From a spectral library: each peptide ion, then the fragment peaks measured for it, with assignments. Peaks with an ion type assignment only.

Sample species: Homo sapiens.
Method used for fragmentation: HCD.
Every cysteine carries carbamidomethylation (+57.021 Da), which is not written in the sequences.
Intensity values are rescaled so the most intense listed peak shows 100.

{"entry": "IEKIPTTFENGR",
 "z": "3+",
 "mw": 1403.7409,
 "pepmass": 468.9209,
 "peak_mz": [112.087,120.081,158.092,171.112,175.118,181.096,199.107,215.116,215.138,221.128,232.139,240.134,242.184,243.134,249.123,258.144,277.118,282.144,300.154,311.649,329.155,346.182,353.216,371.228,457.214,461.225,466.300,475.225,484.312,622.293,705.329,723.340,824.388,903.426,921.440,1034.523],
 "abundance": [3,93,11,11,20,4,9,3,47,20,16,55,3,22,18,22,4,12,4,5,13,69,18,65,18,15,4,100,25,77,3,49,13,22,90,9],
 "ion": ["imm. R-17","imm. F","y1-17","internal PT-28","y1","internal PT-18","internal PT","y2-17","a2","internal TF-28","y2","internal EK-18","internal KI","b2","internal TF","internal EK","internal FE","internal PTT-18","internal PTT","y5(2+)","y3-17","y3","b3-18","b3","y4-18","y8(2+)","b4-18","y4","b4","y5","y6-18","y6","y7","y8-18","y8","y9"]}
ID confidence: confident

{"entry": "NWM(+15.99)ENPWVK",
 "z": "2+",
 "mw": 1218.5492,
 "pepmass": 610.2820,
 "peak_mz": [129.102,130.086,147.113,159.091,246.181,256.144,273.134,277.085,283.119,284.102,284.138,301.129,383.208,384.166,391.127,398.181,432.261,448.166,529.312,643.353,754.388,772.398,855.435,919.432],
 "abundance": [37,43,65,93,31,12,100,10,7,18,32,25,15,7,13,8,9,11,64,21,6,40,48,43],
 "ion": ["y1-18","y1-17","y1","imm. W","y2","internal PW-28","a2","internal M(+15.99)E","b2-18","b2-17","internal PW","b2","internal PWV","b3-64","internal M(+15.99)EN","internal NPW","y3","b3","y4","y5","y6-18","y6","y7-64","y7"]}
ID confidence: confident